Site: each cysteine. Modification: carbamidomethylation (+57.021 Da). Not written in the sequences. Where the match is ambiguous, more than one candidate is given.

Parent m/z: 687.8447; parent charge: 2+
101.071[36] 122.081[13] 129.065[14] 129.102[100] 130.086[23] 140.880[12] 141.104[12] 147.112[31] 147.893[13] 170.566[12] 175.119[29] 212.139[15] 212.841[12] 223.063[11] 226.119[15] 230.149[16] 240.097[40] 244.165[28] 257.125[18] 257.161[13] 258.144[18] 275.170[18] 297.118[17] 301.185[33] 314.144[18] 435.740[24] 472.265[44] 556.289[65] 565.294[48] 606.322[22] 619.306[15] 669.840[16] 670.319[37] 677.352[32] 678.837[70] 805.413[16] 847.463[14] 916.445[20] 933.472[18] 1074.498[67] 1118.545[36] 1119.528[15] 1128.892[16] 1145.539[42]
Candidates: {"QQGQQQAW[Dioxidation]LQK": "highly likely, 90%"}
Modified residues: dioxidation on W8 | Elemental formula: C58H91N19O20 | Theoretical neutral mass: 1373.6688 Da | Precursor mass error: +4.4 ppm | Explained intensity: 46% | Cleavages seen: 8 of 10 | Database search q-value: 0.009 | Measured neutral mass: 1373.675 Da
Ions assigned:
101.071[36][a1+] 122.081[13][?] 129.065[14][?] 129.102[100][y1-H2O+] 130.086[23][y1-NH3+] 140.880[12][?] 141.104[12][?] 147.112[31][y1+] 147.893[13][?] 170.566[12][?] 175.119[29][?] 212.139[15][?] 212.841[12][?] 223.063[11][?] 226.119[15][?] 230.149[16][?] 240.097[40][b2-NH3+] 244.165[28][?] 257.125[18][b2+] 257.161[13][y2-H2O+] 258.144[18][y2-NH3+] 275.170[18][y2+] 297.118[17][b3-NH3+] 301.185[33][?] 314.144[18][b3+] 435.740[24][?] 472.265[44][?] 556.289[65][?] 565.294[48][?] 606.322[22][y4+] 619.306[15][?] 669.840[16][?] 670.319[37][?] 677.352[32][y5+] 678.837[70][precursor-H2O++] 805.413[16][y6+] 847.463[14][?] 916.445[20][y7-NH3+] 933.472[18][y7+] 1074.498[67][?] 1118.545[36][y9+] 1119.528[15][?] 1128.892[16][?] 1145.539[42][?]

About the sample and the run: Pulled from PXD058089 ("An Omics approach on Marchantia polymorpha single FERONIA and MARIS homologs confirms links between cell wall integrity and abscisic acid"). The biological material was derived from Marchantia polymorpha. Sample details: run type: fraction series; material: thallus with rhizoids; pooled conditions: Tak-1, Tak-2, Mpfer-1, Mpmri-1; extract: strong cation exchange fractionation; fraction: SCX fraction 6. Cleaved with trypsin. Acquisition: HCD on Q Exactive Plus.